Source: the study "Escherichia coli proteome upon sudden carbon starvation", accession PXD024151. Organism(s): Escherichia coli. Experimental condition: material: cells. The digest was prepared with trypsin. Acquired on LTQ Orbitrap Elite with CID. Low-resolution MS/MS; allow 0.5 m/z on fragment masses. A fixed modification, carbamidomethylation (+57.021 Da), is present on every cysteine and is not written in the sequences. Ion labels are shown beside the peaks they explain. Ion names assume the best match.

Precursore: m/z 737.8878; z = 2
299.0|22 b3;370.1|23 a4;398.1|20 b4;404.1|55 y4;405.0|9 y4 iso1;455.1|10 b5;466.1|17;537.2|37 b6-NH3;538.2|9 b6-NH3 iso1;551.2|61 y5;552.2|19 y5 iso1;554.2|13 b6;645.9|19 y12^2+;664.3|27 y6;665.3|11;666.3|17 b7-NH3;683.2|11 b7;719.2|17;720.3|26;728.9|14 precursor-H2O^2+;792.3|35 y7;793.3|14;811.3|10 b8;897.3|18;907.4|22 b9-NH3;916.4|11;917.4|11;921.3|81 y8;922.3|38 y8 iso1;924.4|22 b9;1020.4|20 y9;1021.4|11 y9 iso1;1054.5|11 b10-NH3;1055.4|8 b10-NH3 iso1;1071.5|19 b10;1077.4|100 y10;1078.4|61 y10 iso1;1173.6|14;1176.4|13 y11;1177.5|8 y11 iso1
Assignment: LANVGVEQIFGGDR
Assignment confidence: very high, 99%
Formula: C64H103N19O21 | Precursor error: +2.3 ppm | Matched intensity: 86% | Cleavages seen: 9 of 13 | Protein match: Purine nucleoside phosphorylase YfiH (yfiH, P33644) | Protein positions: 202-215 | Species: Escherichia coli | Measured neutral mass: 1473.761 Da